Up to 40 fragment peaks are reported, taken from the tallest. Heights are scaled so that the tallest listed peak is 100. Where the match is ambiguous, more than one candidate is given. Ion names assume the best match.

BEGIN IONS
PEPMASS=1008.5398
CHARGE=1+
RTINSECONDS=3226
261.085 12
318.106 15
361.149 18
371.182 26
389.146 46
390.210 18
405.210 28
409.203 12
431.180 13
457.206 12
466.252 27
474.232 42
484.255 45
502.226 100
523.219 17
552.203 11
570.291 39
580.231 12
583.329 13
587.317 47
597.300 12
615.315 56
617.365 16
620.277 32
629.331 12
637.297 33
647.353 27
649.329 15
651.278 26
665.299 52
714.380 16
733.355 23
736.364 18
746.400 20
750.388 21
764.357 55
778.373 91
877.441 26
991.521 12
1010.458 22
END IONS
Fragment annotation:
* 261.09 = b2
* 318.11 = b3
* 389.15 = b4
* 502.23 = b5
* 615.32 = b6
* 778.37 = b7
* 877.44 = b8
* 597.30 = b6-H2O
* 361.15 = a4
* 474.23 = a5
* 587.32 = a6
* 750.39 = a7
* 991.52 = precursor-NH3
Best match: MEGAIIYVI (99%)
PTMs: none | Chemical formula: C47H77N9O13S | Calculated monoisotopic mass: 1007.5362 Da | Matched intensity: 44% | Cleavages seen: 7 of 8 | Protein: Abl interactor 1 (ABI1, Q8IZP0) | Residues: 468-476 | Protein's organism: Homo sapiens | Measured neutral mass: 1007.533 Da | Residues whose order the peaks leave open: M1-E2

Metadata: Taxonomy: Homo sapiens. Recorded for this sample: material: pleural effusion cells; clinical group: epithelioid malignant pleural mesothelioma; extract: HLA class I peptides (W6/32 immunoprecipitation). Digestion enzyme: none used. The measurements were made on Bruker Daltonics timsTOF series.